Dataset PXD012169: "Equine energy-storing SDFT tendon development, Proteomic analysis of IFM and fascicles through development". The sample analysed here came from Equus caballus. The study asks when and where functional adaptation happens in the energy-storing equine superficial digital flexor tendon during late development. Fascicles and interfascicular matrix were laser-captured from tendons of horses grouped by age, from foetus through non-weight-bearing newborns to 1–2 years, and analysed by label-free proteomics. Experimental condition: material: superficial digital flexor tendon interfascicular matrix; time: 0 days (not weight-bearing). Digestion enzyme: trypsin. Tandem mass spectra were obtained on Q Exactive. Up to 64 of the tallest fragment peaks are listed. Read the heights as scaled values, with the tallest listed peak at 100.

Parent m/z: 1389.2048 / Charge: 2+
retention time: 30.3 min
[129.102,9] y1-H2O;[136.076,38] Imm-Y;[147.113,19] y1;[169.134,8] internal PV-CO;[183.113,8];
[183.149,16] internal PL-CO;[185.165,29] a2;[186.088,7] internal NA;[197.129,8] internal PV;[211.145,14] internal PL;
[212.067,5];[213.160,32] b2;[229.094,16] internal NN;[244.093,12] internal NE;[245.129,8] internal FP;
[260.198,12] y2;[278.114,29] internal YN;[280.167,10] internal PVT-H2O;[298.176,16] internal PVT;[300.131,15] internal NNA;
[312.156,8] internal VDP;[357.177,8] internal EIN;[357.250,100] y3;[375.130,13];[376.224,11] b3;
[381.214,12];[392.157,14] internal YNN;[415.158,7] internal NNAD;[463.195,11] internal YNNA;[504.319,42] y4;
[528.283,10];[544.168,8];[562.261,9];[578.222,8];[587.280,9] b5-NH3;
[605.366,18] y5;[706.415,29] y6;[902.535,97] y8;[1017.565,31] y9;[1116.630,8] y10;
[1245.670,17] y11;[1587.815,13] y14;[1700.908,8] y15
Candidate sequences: {"IVYNNADGTEINEVEVDPVTTFPLK": "99%"}
Mods: none | Elemental formula: C124H193N29O43 | Calculated monoisotopic mass: 2776.3807 Da | Mass error: +5.2 ppm | Backbone bonds with an ion: 14 of 24 | From protein: Collagen alpha-1(XIV) chain (COL14A1, A0A9L0RD15) | Organism: Equus caballus | Observed mass: 2776.395 Da